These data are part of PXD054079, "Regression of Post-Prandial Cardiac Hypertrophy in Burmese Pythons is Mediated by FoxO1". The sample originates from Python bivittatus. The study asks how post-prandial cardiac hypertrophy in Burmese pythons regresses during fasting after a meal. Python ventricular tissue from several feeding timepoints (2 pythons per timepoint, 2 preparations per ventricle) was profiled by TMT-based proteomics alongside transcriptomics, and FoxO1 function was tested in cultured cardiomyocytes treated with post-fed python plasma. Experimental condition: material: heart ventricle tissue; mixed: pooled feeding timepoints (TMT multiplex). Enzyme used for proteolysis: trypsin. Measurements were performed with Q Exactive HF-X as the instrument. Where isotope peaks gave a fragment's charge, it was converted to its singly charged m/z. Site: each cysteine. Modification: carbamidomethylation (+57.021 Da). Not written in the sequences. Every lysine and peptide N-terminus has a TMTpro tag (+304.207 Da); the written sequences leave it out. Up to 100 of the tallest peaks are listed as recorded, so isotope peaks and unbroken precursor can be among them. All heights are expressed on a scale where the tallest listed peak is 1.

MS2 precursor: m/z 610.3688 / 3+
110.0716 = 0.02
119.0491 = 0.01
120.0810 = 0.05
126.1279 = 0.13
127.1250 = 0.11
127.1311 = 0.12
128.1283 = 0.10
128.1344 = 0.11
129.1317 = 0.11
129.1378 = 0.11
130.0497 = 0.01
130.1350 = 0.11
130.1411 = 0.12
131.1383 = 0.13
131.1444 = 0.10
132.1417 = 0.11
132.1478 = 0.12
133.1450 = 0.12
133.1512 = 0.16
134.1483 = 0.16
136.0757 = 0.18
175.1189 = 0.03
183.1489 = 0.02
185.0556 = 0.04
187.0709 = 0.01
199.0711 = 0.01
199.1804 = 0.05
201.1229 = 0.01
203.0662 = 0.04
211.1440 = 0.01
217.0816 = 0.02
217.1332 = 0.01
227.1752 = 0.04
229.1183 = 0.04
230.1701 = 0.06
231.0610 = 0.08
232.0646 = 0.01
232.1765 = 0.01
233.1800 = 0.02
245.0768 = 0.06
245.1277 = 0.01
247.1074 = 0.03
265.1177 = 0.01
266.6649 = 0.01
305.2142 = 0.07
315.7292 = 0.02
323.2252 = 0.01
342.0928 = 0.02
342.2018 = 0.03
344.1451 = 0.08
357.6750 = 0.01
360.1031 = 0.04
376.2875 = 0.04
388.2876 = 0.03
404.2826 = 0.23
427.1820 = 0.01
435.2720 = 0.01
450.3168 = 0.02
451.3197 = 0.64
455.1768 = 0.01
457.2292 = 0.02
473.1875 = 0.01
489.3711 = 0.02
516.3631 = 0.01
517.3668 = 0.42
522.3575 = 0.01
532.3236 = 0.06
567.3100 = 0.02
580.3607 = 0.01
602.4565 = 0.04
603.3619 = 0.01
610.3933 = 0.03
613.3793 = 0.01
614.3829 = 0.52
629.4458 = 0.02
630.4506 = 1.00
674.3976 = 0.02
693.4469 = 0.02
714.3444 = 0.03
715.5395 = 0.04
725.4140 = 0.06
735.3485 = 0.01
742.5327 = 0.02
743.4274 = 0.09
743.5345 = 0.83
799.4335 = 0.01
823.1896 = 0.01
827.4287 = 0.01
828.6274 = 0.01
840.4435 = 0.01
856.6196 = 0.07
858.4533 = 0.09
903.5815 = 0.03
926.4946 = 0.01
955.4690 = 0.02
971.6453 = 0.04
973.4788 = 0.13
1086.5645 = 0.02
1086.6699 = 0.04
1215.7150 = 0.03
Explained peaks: 451.3197 = y1 +K | 614.3829 = y2 +Y | 743.4274 = y3 +E | 858.4533 = y4 +D | 973.4788 = y5 +D | 1086.5645 = y6 +I | 404.2826 = b1 +V | 517.3668 = b2 +L | 630.4506 = b3 +L | 743.5345 = b4 +L | 856.6196 = b5 +I | 971.6453 = b6 +D | 1086.6699 = b7 +D | 1215.7150 = b8 +E | 725.4140 = y3-H2O | 840.4435 = y4-H2O | 955.4690 = y5-H2O | 376.2875 = a1 | 489.3711 = a2 | 602.4565 = a3 | 715.5395 = a4 | 828.6274 = a5 | 199.1804 = LL-CO internal | 201.1229 = ID-CO internal | 203.0662 = DD-CO internal | 217.0816 = DE-CO internal | 227.1752 = LL internal | 229.1183 = ID internal | 231.0610 = DD internal | 245.0768 = DE internal | 342.0928 = DDE-H2O internal | 342.2018 = LID internal | 344.1451 = IDD internal | 360.1031 = DDE internal | 457.2292 = LIDD internal | 473.1875 = IDDE internal | 136.0757 = imm(Y) | 305.2142 = cleaved tag | 126.1279 = reporter ion | 127.1250 = reporter ion | 127.1311 = reporter ion | 128.1283 = reporter ion | 128.1344 = reporter ion | 129.1317 = reporter ion | 129.1378 = reporter ion | 130.1350 = reporter ion | 130.1411 = reporter ion | 131.1383 = reporter ion | 131.1444 = reporter ion | 132.1417 = reporter ion | 132.1478 = reporter ion | 133.1450 = reporter ion | 133.1512 = reporter ion | 134.1483 = reporter ion | 232.0646 = DD internal 13C
Hits: {"VLLLIDDEYK": 0.99}
Monoisotopic mass: 1828.0843 Da
Precursor mass error: +0.1 ppm
Matched intensity: 89%
Cleavages seen: 9 of 9
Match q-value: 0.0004
Organism: Python bivittatus
Precursor neutral mass: 1828.085 Da